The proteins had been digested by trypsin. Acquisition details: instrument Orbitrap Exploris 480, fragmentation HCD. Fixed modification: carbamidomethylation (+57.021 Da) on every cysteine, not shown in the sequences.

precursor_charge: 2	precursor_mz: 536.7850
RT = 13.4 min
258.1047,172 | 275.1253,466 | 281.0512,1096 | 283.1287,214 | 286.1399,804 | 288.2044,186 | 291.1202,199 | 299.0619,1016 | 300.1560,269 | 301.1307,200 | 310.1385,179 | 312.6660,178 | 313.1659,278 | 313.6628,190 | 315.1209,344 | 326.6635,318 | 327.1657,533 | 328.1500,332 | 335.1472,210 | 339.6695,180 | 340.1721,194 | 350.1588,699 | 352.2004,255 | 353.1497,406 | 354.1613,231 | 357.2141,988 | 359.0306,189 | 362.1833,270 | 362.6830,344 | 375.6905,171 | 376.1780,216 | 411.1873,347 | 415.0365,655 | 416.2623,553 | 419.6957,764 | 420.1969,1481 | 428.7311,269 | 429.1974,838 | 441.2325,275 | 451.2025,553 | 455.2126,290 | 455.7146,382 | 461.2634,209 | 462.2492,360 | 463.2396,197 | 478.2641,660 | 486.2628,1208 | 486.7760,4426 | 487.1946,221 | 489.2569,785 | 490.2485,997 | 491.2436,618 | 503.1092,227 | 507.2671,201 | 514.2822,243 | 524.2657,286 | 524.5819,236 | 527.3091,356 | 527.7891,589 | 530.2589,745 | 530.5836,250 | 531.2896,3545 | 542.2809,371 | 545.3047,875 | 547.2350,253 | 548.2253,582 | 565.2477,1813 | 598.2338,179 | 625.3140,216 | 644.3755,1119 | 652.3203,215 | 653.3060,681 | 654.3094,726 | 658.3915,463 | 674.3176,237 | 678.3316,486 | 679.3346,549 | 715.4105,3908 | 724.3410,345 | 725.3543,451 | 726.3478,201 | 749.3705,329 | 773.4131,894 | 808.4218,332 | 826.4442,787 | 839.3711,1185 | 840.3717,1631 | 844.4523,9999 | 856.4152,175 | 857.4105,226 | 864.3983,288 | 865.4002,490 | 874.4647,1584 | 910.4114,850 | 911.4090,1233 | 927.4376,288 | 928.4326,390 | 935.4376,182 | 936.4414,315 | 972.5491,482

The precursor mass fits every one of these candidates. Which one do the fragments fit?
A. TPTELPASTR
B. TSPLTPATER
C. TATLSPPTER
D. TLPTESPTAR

Selected: A, TPTELPASTR. b and y ions matched: 8 for A, 2 for B, 2 for C and 3 for D.

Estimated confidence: 0.99
Fragment matches: 300.16 (b3); 411.19 (b4-H2O); 428.73 (y8-H2O^2); 429.20 (b4); 486.26 (y9^2); 531.29 (y5); 542.28 (b5); 644.38 (y6); 773.41 (y7); 874.46 (y8)
Likely co-fragmented peptide: QLQHYADALNTHHG [z=3] - 350.16 (y3); 451.20 (y4); 507.27 (b4); 565.25 (y5); 678.33 (y6); 749.37 (y7); 864.40 (y8); 927.44 (b8); 935.44 (y9)